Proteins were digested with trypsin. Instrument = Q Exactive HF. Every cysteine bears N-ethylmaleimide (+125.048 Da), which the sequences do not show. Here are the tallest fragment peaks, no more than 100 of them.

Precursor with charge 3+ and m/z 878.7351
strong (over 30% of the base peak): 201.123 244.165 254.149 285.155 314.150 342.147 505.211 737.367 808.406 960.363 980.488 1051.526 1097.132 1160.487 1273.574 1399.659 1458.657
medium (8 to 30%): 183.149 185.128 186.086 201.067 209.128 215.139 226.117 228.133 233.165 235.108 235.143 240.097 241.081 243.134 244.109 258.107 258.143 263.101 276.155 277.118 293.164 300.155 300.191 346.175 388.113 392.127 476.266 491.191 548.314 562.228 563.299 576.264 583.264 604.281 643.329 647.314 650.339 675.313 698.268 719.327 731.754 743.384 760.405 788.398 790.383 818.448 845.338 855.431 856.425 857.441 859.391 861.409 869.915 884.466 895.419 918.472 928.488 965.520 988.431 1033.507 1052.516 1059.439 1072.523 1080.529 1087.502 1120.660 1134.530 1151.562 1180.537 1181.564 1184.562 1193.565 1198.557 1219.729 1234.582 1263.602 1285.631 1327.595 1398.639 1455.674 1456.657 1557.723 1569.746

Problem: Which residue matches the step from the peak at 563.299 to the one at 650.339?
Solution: A residue mass of 87.032, that of serine (S), matches the observed gap of 87.040.

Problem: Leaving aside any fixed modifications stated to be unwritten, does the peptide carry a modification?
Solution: Yes. Present: oxidation on M12.

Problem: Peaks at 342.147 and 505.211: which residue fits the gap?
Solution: The step is 163.064; tyrosine (Y) has residue mass 163.063 and matches it.

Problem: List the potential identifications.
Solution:
1. LCYVALDFEQEM[Oxidation]ATAASSSSLEK (confidence 0.99)

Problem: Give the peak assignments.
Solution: 808.406 y8 | 342.147 b2 | 980.488 y10 | 737.367 y7 | 1051.526 y11 | 505.211 b3 | 314.150 a2 | 650.339 y6 | 491.191 internal-CYV | 788.398 b6 | 675.313 b5 | 258.143 y2-H2O | 563.299 y5 | 1198.557 y12 | 1327.595 y13 | 562.228 internal-CYVA | 476.266 y4 | 300.155 internal-ALD | 604.281 b4 | 276.155 y2 | 719.327 y14-H2O++ | 1263.602 y13-CH4SO | 1180.537 y12-H2O | 1455.674 y14 | 790.383 y8-H2O | 1033.507 y11-H2O | 760.405 a6
Likely co-fragmented peptide: TVVGQITVDMMYGGMR [z=2] - 201.123 b2 | 300.191 b3 | 583.264 y5 | 1059.439 y9 | 1160.487 y10 | 1273.574 y11 | 1458.657 y13 | 1557.723 y14